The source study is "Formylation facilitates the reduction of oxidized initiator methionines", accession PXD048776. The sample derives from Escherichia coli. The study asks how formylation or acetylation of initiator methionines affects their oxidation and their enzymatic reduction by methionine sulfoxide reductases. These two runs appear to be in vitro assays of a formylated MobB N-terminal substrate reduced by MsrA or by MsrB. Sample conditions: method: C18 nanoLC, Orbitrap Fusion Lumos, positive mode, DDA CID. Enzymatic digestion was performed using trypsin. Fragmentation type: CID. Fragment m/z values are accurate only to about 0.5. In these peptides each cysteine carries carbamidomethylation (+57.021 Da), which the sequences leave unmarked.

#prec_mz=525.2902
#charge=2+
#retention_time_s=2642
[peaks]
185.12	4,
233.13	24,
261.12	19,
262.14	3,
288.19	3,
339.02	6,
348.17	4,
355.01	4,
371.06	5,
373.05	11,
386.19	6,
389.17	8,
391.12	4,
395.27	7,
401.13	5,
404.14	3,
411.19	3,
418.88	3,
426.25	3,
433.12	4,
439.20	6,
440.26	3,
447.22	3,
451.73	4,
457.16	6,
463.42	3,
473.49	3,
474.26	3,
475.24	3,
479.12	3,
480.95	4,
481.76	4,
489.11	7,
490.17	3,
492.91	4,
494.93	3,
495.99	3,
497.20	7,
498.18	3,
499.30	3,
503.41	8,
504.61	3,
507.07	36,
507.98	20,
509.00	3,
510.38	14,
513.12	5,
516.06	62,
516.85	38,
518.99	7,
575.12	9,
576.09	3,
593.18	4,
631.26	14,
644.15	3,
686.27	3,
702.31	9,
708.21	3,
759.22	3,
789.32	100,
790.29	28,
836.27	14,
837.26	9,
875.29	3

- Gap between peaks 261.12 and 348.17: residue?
  Peak-to-peak difference 87.05; matches serine (S), residue mass 87.03.

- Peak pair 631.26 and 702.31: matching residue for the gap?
  Taking the difference yields 71.05, in agreement with alanine (A), residue mass 71.04.

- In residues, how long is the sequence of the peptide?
  Number of residues: 9.

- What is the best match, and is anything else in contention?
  {"FLSANQTLR": 0.99}

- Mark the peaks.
  789.32: y7
516.06: precursor-H2O(2+)
790.29: y7 iso1
233.13: a2
261.12: b2
631.26: y5
702.31: y6
389.17: y3
401.13: b4-H2O
348.17: b3
391.12: a4
288.19: y2
875.29: b8
644.15: b6-NH3